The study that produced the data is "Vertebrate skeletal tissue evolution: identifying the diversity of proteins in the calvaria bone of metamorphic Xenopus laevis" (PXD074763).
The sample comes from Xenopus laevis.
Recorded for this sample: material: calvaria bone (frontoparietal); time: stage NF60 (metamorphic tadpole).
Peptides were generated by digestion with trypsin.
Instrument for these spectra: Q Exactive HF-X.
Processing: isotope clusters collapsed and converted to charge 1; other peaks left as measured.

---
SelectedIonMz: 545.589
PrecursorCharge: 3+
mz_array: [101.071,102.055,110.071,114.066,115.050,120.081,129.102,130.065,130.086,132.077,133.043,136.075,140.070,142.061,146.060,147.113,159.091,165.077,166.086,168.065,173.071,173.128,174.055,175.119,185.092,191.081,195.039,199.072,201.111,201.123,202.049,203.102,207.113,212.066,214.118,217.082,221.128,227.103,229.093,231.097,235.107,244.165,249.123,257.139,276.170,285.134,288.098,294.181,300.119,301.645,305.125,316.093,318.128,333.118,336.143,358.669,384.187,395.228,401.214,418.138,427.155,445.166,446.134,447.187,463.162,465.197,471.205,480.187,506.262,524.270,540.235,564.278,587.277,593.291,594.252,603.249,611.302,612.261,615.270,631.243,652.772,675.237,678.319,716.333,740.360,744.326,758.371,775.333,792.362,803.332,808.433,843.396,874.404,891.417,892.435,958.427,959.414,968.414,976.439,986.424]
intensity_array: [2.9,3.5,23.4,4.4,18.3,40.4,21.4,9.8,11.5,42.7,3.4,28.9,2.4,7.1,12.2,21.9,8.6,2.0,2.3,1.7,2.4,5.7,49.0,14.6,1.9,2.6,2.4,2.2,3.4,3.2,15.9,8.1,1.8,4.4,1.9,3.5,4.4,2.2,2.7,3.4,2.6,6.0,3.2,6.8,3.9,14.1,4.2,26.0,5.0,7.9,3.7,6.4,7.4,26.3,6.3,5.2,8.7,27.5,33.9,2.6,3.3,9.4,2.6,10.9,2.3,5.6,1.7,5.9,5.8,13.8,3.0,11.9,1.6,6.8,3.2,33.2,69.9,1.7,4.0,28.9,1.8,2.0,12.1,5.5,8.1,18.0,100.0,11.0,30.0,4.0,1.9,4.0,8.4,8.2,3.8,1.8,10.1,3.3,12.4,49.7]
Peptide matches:
1) HFC[Carbamidomethyl]WIVNNYPER	confident
Intensity explained: 32%; Backbone bonds with an ion: 9 of 11; Neutral mass: 1633.745 Da; Order not fixed by the main ion series: H1-F2, P10-E11
Fragment matches:
* 120.081 = Imm-F
* 401.214 = y3
* 603.249 = a4
* 792.362 = y6
* 631.243 = b4
* 136.075 = Imm-Y
* 110.071 = Imm-H
* 744.326 = b5
* 175.119 = y1
* 285.134 = b2
* 678.319 = y5
* 564.278 = y4
* 775.333 = y6-NH3
* 445.166 = b3
* 384.187 = y3-NH3
* 159.091 = Imm-W
* 874.404 = y7-NH3
* 257.139 = a2
* 716.333 = a5
* 843.396 = b6
* 102.055 = Imm-E
* 201.111 = y3^2
* 133.043 = Imm-C(cam)
* 427.155 = b3-H2O